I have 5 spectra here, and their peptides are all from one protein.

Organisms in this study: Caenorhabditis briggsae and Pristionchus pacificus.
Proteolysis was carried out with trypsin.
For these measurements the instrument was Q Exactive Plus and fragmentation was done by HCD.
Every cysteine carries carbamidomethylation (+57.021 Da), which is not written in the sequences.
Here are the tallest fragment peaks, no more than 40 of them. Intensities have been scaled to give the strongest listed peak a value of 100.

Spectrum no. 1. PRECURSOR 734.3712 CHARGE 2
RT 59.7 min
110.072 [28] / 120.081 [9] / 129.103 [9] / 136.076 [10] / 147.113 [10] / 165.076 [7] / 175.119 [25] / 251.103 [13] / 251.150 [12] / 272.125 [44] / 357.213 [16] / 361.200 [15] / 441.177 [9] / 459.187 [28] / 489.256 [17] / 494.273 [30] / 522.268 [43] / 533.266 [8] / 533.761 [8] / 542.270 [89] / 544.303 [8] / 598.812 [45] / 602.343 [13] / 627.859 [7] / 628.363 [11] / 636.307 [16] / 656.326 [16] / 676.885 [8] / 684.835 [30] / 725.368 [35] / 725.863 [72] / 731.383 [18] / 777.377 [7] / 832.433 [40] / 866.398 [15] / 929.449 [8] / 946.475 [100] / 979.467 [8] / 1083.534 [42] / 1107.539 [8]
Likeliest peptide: VGDLHNTEIQWR
Probability: 99%
Also possible: none
Assigned peaks: {"imm H": 110.072, "a2+": 129.103, "y1+": 175.119, "LH internal": 251.150, "b3+": 272.125, "y2+": 361.200, "y3+": 489.256, "a5+": 494.273, "b5+": 522.268, "y8-H2O++": 533.266, "y8-NH3++": 533.761, "y8++": 542.270, "y9++": 598.812, "y4+": 602.343, "b6+": 636.307, "y10++": 656.326, "y11++": 684.835, "prec-H2O++": 725.368, "prec-NH3++": 725.863, "y5+": 731.383, "y6+": 832.433, "b8+": 866.398, "y7-NH3+": 929.449, "y7+": 946.475, "y8+": 1083.534, "b10+": 1107.539}

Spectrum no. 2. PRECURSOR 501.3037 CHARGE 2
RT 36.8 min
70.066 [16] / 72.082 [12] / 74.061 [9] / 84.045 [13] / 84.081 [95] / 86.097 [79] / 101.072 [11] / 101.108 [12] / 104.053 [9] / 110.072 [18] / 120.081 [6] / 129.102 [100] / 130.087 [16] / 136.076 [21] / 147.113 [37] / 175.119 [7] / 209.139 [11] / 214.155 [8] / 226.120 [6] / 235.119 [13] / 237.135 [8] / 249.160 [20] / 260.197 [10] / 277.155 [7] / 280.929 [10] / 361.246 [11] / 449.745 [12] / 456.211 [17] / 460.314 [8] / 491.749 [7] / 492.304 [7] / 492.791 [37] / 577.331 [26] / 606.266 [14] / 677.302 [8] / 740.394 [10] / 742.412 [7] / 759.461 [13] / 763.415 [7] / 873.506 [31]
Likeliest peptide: KNDAIVTLK
Probability: 99%
Also possible: none
Assigned peaks: {"imm V": 72.082, "imm T": 74.061, "imm K-NH3": 84.081, "imm L/I": 86.097, "a1+": 101.108, "y1-H2O+": 129.102, "y1-NH3+": 130.087, "y1+": 147.113, "b2-NH3+": 226.120, "y2+": 260.197, "y3+": 361.246, "y4+": 460.314, "prec-H2O++": 492.304, "prec-NH3++": 492.791, "b7+": 742.412, "y7+": 759.461, "y8+": 873.506}

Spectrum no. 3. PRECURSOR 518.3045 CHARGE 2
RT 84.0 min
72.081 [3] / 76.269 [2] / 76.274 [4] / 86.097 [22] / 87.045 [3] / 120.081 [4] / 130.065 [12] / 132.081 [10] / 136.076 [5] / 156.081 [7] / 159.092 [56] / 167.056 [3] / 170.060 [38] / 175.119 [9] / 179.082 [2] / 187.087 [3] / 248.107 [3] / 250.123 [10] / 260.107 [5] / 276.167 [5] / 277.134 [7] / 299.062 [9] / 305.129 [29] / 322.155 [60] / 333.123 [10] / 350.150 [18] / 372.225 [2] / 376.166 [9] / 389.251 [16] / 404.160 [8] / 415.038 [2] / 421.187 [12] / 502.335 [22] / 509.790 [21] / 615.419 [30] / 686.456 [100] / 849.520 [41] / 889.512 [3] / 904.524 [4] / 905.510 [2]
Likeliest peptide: WYALILTR
Probability: 99%
Also possible: none
Assigned peaks: {"imm L/I": 86.097, "imm Y": 136.076, "imm W": 159.092, "y1+": 175.119, "y2+": 276.167, "a2+": 322.155, "b2+": 350.150, "y3-NH3+": 372.225, "y3+": 389.251, "b3+": 421.187, "y4+": 502.335, "prec-NH3++": 509.790, "y5+": 615.419, "y6+": 686.456, "y7+": 849.520}

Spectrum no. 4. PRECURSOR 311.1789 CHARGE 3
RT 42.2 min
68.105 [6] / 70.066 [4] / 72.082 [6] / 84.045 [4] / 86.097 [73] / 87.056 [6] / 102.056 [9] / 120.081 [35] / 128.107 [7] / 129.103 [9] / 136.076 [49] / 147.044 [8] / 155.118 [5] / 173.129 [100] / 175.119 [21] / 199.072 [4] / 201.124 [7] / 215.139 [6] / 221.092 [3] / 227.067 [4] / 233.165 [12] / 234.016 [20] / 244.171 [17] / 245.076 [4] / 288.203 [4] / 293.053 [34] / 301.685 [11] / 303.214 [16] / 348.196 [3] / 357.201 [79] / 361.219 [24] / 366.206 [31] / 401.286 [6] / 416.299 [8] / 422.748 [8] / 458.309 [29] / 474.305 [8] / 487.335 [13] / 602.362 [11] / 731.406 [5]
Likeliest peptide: SIEDALKR
Probability: 99%
Also possible: none
Assigned peaks: {"imm E-H2O": 84.045, "imm L/I": 86.097, "imm E": 102.056, "a2+": 173.129, "y1+": 175.119, "b2+": 201.124, "ED-H2O internal": 227.067, "y4++": 244.171, "ED internal": 245.076, "y5++": 301.685, "y2+": 303.214, "y6-H2O++": 357.201, "y6++": 366.206, "y3+": 416.299, "y7++": 422.748, "y4+": 487.335, "y5+": 602.362, "y6+": 731.406}

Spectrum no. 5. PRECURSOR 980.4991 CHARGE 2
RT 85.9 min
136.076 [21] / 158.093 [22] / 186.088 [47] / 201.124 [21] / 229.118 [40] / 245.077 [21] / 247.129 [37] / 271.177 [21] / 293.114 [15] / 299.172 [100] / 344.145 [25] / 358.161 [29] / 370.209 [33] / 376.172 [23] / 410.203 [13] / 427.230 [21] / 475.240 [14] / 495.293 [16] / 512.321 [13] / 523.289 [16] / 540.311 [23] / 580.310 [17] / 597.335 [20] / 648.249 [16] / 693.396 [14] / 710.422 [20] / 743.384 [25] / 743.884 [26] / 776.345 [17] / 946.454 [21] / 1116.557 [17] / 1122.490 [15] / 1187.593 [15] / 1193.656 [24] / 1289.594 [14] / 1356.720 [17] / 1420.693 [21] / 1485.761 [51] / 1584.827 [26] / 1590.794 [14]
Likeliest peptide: NALAGLGLKPEEYEVEDL
Probability: 99%
Also possible: none
Assigned peaks: {"imm Y": 136.076, "a2+": 158.093, "b2+": 186.088, "y2-H2O+": 229.118, "ED internal": 245.077, "y2+": 247.129, "a3+": 271.177, "EY internal": 293.114, "b3+": 299.172, "VED internal": 344.145, "y3-H2O+": 358.161, "b4+": 370.209, "y3+": 376.172, "b5-NH3+": 410.203, "b5+": 427.230, "y4+": 475.240, "a6+": 512.321, "b6-NH3+": 523.289, "b6+": 540.311, "b7-NH3+": 580.310, "b7+": 597.335, "PEEYE internal": 648.249, "b8-NH3+": 693.396, "b8+": 710.422, "b14++": 743.384, "b14++ 13C": 743.884, "y9+": 1122.490, "b12+": 1193.656, "b13+": 1356.720, "y12+": 1420.693, "b14+": 1485.761, "b15+": 1584.827, "y14+": 1590.794}

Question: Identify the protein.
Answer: Tetratricopeptide repeat-containing protein (WBGene00118401, A0A2A6CA70, Pristionchus pacificus).

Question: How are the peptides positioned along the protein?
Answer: SIEDALKR (173-180), VGDLHNTEIQWR (203-214), WYALILTR (261-268), KNDAIVTLK (348-356), NALAGLGLKPEEYEVEDL (377-394).

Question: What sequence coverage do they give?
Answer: Coverage by residue: 55 of 394 (14%).